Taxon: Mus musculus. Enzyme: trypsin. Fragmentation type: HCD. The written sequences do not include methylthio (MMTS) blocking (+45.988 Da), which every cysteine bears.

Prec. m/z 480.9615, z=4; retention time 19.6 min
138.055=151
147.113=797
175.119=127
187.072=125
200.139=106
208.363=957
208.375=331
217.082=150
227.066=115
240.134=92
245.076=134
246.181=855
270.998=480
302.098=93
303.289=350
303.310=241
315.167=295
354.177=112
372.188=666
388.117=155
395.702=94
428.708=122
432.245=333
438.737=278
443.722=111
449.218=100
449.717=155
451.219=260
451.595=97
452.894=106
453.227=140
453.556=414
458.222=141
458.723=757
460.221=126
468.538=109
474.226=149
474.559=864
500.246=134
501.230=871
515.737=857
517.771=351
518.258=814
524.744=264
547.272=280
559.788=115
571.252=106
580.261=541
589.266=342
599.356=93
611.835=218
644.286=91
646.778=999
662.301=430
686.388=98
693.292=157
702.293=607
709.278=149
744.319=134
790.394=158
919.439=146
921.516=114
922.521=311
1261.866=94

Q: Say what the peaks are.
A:
  646.778 y11(2+)
  501.230 b5
  515.737 y9-H2O(2+)
  246.181 y2
  147.113 y1
  372.188 b4
  702.293 y12-NH3(2+)
  580.261 y10-H2O(2+)
  662.301 y6
  589.266 y10(2+)
  432.245 y4
  315.167 b3
  547.272 y5
  524.744 y9(2+)
  451.219 y8-H2O(2+)
  790.394 y7
  217.082 int. DE-CO
  919.439 y8
  245.076 int. DE
  744.319 b7
  460.221 y8(2+)
  187.072 int. AD
  227.066 int. DE-H2O
  354.177 b4-H2O
  200.139 b2
  395.702 y7(2+)
  302.098 int. DGE
  644.286 y6-H2O

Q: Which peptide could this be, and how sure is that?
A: KADGEQDEEEKDDGEVK
Match confidence: 99%

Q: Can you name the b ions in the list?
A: b2, b3, b4, b5 and b7.

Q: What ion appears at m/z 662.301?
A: The ion observed at m/z 662.301 is y6. It represents the last 6 residues (DDGEVK), charge 1+.